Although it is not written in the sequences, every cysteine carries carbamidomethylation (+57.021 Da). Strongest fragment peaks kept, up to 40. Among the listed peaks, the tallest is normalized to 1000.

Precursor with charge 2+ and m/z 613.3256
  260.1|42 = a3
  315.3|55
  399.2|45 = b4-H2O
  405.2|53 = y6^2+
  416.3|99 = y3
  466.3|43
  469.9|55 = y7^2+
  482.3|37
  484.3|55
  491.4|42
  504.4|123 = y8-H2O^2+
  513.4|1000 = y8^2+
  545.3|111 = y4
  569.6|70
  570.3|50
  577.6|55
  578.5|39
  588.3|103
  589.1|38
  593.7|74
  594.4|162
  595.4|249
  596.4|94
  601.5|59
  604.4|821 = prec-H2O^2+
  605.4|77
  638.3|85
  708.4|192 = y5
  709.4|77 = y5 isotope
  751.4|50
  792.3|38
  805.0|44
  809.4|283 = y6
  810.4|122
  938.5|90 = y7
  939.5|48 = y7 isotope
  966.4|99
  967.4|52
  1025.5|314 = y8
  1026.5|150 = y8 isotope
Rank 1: SLSETYELKR
Posterior probability: 0.99
Other possibilities: none found
Molecular formula: C53H88N14O19 | Intensity explained: 66% | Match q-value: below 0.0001

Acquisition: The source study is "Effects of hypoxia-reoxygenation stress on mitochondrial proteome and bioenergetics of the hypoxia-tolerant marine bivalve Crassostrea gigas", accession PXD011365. Sample origin: Magallana gigas. Recorded for this sample: material: gill mitochondria; extract: phosphoprotein-enriched mitochondrial proteins. Digestion was done with trypsin. MS2 resolution: low (0.5 m/z tolerance).